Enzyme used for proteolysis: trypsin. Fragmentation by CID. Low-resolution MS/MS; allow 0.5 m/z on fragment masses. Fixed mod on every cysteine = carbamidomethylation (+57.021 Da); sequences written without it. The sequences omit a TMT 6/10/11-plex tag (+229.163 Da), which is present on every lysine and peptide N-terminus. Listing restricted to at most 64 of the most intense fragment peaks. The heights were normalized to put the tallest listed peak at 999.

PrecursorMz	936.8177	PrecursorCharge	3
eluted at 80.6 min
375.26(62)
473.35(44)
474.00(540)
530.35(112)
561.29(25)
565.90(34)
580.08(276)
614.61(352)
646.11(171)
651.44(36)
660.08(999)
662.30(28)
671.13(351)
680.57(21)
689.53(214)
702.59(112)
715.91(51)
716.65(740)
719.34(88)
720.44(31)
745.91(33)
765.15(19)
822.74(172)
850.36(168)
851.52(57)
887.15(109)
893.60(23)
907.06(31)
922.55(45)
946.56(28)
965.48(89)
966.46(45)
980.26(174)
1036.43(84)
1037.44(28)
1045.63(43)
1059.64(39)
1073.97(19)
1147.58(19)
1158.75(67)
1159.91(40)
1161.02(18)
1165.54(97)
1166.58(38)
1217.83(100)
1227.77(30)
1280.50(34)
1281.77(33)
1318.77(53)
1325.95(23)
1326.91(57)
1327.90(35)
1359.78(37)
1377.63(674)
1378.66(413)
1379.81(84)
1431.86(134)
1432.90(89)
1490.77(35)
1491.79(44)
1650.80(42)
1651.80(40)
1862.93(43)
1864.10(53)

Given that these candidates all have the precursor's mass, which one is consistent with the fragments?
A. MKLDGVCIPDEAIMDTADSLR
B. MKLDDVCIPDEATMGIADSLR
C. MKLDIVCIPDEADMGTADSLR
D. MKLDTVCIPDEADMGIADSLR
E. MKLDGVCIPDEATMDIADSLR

C, which is MKLDIVCIPDEADMGTADSLR.

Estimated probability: 0.99
Ions assigned:
* 375.26 = y3
* 474.00 = b4^2
* 530.35 = b5^2
* 561.29 = y5
* 580.08 = b6^2
* 660.08 = b7^2
* 662.30 = y6
* 689.53 = y13^2
* 716.65 = b8^2
* 719.34 = y7
* 720.44 = y7 isotope
* 745.91 = y14^2
* 822.74 = b10^2
* 850.36 = y8
* 851.52 = y8 isotope
* 887.15 = b11^2
* 922.55 = b12^2
* 946.56 = b4
* 965.48 = y9
* 966.46 = y9 isotope
* 980.26 = b13^2
* 1036.43 = y10
* 1037.44 = y10 isotope
* 1045.63 = b14^2
* 1059.64 = b5
* 1158.75 = b6
* 1159.91 = b6 isotope
* 1165.54 = y11
* 1166.58 = y11 isotope
* 1217.83 = b18^2
* 1280.50 = y12
* 1318.77 = b7
* 1377.63 = y13
* 1378.66 = y13 isotope
* 1431.86 = b8
* 1432.90 = b8 isotope
* 1490.77 = y14
* 1650.80 = y15
* 1651.80 = y15 isotope
* 1862.93 = y17
* 1864.10 = y17 isotope